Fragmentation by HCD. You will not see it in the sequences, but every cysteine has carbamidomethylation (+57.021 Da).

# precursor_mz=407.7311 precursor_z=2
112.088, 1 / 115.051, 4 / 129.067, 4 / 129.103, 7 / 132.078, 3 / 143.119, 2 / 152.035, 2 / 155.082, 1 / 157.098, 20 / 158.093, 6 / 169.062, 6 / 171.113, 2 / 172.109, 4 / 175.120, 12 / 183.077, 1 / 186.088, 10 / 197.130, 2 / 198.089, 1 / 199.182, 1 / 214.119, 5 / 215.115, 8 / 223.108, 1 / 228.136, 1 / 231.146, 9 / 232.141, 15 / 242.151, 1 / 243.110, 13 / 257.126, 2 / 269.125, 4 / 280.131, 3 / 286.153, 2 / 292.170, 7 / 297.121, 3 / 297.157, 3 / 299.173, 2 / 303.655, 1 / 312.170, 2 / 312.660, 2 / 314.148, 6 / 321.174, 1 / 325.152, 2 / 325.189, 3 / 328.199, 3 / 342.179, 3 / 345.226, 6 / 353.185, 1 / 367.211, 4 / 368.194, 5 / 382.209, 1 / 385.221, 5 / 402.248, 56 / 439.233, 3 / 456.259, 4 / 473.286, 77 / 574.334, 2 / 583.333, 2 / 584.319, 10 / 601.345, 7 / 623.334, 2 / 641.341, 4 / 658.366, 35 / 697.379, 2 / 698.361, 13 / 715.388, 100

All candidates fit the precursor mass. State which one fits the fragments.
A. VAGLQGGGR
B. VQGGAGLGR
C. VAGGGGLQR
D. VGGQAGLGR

Option D. Per candidate, the matched b and y ions number 5 for A, 8 for B, 6 for C and 11 for D.

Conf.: 99%
Peak identities: y1 (175.120), y2 (232.141), y3 (345.226), y4 (402.248), y5 (473.286), y6 (601.345), y7 (658.366), y8 (715.388), b2 (157.098), b3 (214.119), b4 (342.179), y1-NH3 (158.093), y2-NH3 (215.115), y3-NH3 (328.199), y4-NH3 (385.221), y5-NH3 (456.259), y6-NH3 (584.319), y7-NH3 (641.341), y7-NH3^2 (321.174), y8-NH3 (698.361), b4-NH3 (325.152), a2 (129.103), GG internal (115.051), AG internal (129.067), GL-CO internal (143.119), GL internal (171.113), GQ internal (186.088), GLG internal (228.136), AGL internal (242.151), GGQ internal (243.110), GQA internal (257.126), AGLG internal (299.173), GGQA internal (314.148), immonium R-NH3 (112.088)